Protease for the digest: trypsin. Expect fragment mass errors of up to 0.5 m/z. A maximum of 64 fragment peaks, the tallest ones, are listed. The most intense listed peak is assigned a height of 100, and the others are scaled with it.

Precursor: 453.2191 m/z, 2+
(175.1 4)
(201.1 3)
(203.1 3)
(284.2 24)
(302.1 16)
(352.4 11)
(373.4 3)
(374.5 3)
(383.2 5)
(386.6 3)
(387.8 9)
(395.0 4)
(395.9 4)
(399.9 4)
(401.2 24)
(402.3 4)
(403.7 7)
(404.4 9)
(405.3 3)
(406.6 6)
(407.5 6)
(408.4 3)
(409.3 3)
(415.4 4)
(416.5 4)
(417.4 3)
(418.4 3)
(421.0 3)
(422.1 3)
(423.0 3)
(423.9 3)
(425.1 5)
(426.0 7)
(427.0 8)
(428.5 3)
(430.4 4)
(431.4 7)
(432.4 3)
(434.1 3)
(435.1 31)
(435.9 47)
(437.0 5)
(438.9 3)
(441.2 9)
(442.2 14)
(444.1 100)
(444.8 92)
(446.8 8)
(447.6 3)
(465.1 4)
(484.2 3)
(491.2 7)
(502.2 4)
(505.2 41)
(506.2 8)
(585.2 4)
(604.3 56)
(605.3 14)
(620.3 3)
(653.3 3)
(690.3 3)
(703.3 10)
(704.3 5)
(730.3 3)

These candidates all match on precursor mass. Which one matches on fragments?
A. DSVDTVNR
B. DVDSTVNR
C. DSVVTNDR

Best fit: C
Ion types: b and y; matched: 9 for A, 4 for B and 11 for C.

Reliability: 99%
Fragment annotation:
444.1 → p-H2O(2+)
604.3 → y5
505.2 → y4
284.2 → b3-H2O
401.2 → b4
302.1 → b3
605.3 → y5+i
352.4 → y6(2+)
703.3 → y6
506.2 → y4+i
383.2 → b4-H2O
704.3 → y6+i
402.3 → b4+i
502.2 → b5
203.1 → b2
484.2 → b5-H2O